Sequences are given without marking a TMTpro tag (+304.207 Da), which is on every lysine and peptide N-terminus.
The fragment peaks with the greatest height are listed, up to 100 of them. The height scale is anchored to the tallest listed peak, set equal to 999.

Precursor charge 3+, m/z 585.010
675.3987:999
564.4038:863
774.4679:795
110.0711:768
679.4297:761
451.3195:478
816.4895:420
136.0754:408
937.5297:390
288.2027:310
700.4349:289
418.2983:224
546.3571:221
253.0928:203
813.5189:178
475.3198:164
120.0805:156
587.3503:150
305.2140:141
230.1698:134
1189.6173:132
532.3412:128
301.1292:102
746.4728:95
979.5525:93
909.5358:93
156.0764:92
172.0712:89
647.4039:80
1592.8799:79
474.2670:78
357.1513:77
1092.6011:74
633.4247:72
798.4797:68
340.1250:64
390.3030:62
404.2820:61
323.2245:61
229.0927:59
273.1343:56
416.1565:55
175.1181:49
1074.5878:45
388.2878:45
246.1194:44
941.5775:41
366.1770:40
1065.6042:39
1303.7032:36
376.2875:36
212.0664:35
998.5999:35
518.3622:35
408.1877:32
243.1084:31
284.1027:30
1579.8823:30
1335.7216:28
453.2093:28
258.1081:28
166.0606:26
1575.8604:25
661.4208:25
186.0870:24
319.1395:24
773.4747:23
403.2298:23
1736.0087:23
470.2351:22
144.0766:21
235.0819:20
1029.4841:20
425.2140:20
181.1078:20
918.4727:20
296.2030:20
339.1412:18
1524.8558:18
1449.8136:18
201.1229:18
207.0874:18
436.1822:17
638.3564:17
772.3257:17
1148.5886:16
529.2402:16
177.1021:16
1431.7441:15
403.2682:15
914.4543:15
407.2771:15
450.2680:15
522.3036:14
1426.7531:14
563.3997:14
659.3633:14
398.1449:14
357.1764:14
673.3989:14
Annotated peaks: immonium H 110.0711, immonium Y 136.0754, int(HN(+0.98)) 253.0928, int(GAE) 258.1081, int(YH-CO) 273.1343, int(YH) 301.1292, whole tag 305.2140, int(GAEV) 357.1764, int(HN(+0.98)L) 366.1770, a1 390.3030, int(YHN(+0.98)) 416.1565, b1 418.2983, y1 451.3195, b2 475.3198, a3 518.3622, int(EVYH) 529.2402, b3 546.3571, y2 564.4038, a4 647.4039, y9-H2O++ 659.3633, y3-H2O 661.4208, b4 675.3987, y3 679.4297, a5 746.4728, b5 774.4679, y4-H2O 798.4797, y4 816.4895, a6 909.5358, b6 937.5297, y5 979.5525, b7 1074.5878, b8 1189.6173, y9 1335.7216
Putative peptide: IGAEVYHN(+0.98)LK
How sure: near certain
Elemental formula: C68[13C]14H131N15[15N]4O22
Matched intensity: 71%
Cleavages seen: 9 of 9
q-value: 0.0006
Measured neutral mass: 1752.008 Da

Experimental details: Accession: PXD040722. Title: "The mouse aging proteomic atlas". Organism(s): Mus musculus. The sample: strain: C57BL/6J; genotype: wild type; mixed in run: ages 6, 15, 24 and 30 months. Proteins were subjected to digestion with trypsin. Note that the instrument was Orbitrap Fusion Lumos.